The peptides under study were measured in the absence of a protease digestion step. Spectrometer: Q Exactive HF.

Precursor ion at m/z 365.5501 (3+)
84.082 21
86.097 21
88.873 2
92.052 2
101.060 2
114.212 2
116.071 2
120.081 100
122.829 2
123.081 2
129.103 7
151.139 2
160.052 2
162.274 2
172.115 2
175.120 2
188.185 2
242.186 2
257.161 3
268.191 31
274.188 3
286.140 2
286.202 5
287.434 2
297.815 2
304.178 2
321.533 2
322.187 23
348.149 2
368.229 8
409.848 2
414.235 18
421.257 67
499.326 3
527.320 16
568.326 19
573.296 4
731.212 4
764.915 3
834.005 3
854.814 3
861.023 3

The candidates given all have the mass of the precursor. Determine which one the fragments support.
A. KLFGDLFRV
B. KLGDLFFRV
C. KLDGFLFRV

KLGDLFFRV, candidate B. Totals of matched b and y ions: 3 for A, 6 for B and 4 for C.

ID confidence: 0.99
Peak identities: 84.082 -> imm. K-NH3; 86.097 -> imm. L/I; 120.081 -> imm. F; 242.186 -> b(2); 257.161 -> y(2)-NH3; 274.188 -> y(2); 286.140 -> internal LGD; 304.178 -> internal FR; 414.235 -> b(4); 421.257 -> y(3); 499.326 -> a(5); 527.320 -> b(5); 568.326 -> y(4)